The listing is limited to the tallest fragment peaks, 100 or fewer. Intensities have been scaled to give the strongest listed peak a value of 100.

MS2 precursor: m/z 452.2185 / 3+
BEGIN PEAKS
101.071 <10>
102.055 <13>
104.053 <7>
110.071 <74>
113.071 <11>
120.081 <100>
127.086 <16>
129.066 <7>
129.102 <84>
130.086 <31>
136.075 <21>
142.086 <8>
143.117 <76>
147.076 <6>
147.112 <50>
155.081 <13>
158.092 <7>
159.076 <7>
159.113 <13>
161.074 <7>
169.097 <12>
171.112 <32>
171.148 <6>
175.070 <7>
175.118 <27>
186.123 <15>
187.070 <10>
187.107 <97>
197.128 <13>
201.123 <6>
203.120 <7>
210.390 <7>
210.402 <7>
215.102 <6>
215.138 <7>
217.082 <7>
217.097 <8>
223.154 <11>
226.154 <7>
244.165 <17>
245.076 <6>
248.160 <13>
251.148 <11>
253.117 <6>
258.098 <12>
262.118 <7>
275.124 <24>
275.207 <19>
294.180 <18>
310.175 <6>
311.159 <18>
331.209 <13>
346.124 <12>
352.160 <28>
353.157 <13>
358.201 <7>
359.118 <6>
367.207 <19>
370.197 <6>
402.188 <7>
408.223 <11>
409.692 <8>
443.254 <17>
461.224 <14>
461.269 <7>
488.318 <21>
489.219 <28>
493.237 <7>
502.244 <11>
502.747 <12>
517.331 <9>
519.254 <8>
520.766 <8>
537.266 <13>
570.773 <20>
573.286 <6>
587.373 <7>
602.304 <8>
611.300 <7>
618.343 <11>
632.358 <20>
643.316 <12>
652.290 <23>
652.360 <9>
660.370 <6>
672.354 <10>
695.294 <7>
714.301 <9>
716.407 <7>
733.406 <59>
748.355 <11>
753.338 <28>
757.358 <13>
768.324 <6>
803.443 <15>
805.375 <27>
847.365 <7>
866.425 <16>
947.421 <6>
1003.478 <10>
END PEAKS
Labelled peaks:
ion	m/z
y1	147.112
y2	294.180
y3	408.223
y4	537.266
y5	652.290
y6	753.338
y7	866.425
y8	1003.478
y8++	502.244
y9++	570.773
b2	215.102
b3	352.160
b4	489.219
b5	602.304
b7++	409.692
b8	947.421
y1-H2O	129.102
y1-NH3	130.086
y4-H2O	519.254
y8-H2O++	493.237
y10-H2O++	611.300
a2	187.107
a4	461.224
internal TDE	346.124
internal DEN	359.118
imm. E	102.055
imm. H	110.071
imm. F	120.081
y8++ isotope	502.747
Candidates:
- DVHHLTDENFK | 0.99
Modifications: none
Mass error: +1.7 ppm
Intensity explained: 45%
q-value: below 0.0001
Source protein: Probable protein disulfide-isomerase A4 isoform X1 (LOC116305047, A0A6P8IXX3)
Neutral mass: 1353.634 Da
Order not shown by the fragments: D1-V2

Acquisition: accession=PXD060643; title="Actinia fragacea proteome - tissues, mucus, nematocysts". The sample is from Actinia fragacea. The sample: material: nematocysts; extract: SDT buffer protein extract, trypsin digest. The sample was digested using trypsin. Instrument used: Q Exactive HF.